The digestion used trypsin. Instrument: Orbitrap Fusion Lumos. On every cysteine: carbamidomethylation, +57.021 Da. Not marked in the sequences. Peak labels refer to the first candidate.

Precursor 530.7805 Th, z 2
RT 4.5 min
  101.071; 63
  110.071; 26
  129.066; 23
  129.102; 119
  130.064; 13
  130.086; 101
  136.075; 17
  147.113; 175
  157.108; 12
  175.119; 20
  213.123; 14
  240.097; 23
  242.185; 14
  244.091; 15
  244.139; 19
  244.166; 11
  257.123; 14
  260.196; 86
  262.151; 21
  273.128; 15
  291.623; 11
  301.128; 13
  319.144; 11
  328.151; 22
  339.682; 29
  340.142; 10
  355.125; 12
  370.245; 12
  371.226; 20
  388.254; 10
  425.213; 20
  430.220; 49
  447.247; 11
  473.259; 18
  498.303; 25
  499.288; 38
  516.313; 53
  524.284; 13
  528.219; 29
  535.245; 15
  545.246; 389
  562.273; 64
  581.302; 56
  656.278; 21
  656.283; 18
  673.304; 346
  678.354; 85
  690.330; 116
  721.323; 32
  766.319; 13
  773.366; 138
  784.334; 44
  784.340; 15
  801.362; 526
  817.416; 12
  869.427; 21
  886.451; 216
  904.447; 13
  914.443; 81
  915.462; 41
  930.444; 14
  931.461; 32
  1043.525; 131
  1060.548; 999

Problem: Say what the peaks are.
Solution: y1 at 147.113; y2 at 260.196; y3 at 388.254; y4 at 516.313; y6 at 817.416; y7 at 904.447; b2 at 244.139; b3 at 430.220; b4 at 545.246; b4^2 at 273.128; b5 at 673.304; b6 at 801.362; b7 at 914.443; y1-18 at 129.102; y1-17 at 130.086; y2-18 at 242.185; y3-18 at 370.245; y3-17 at 371.226; y4-18 at 498.303; y4-17 at 499.288; b4-17 at 528.219; b5-17 at 656.278; b5-18^2 at 328.151; b6-17 at 784.340; a6 at 773.366; a7 at 886.451; precursor at 1060.548; int. DQ at 244.091; int. QQ at 257.123; imm Q at 101.071

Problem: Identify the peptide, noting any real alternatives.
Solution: RSWDQQIK, very strong, 99%

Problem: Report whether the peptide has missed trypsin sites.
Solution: 1: after R1.

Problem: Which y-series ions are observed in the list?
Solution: y1, y2, y3, y4, y6 and y7.